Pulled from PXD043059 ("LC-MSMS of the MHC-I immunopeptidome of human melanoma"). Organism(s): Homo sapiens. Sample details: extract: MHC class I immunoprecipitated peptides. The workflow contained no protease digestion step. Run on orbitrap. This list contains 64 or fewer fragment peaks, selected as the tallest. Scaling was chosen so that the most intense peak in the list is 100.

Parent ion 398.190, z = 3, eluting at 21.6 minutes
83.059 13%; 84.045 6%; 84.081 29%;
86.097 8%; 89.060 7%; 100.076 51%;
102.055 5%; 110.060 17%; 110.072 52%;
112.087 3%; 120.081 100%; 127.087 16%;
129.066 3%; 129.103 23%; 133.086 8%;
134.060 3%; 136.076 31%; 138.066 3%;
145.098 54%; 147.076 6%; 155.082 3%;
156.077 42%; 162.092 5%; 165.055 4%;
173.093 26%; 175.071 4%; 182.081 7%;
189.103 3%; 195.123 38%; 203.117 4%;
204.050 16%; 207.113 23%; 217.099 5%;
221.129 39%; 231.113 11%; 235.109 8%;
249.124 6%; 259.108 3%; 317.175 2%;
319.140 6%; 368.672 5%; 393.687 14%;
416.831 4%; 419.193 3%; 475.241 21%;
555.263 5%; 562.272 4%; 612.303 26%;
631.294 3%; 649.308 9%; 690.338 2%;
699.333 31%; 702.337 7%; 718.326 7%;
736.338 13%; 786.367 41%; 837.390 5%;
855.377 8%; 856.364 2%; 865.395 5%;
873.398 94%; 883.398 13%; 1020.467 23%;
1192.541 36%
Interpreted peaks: y1 (156.077) | y2 (319.140) | y3 (475.241) | y4 (612.303) | y5 (699.333) | y6 (786.367) | y6 2+ (393.687) | y7 (873.398) | y8 (1020.467) | b2 (173.093) | y1-H2O (138.066) | y7-NH3 (856.364) | b2-H2O (155.082) | a2 (145.098) | int(SS-CO) (147.076) | int(SS) (175.071) | int(FS-CO) (207.113) | int(FS-H2O) (217.099) | int(TF-CO) (221.129) | int(TF-H2O) (231.113) | int(FS) (235.109) | int(TF) (249.124) | H immonium (110.072) | R-NH3 immonium (112.087) | F immonium (120.081) | Y immonium (136.076)
Possible sequences:
1) ATFSSSHRYH - 0.99
Elemental formula: C52H73N17O16
Calculated monoisotopic mass: 1191.5421 Da
Matched intensity: 63%
Bonds covered: 8 of 9
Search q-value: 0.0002
Protein's organism: Homo sapiens
Order not fixed by the main ion series: A1-T2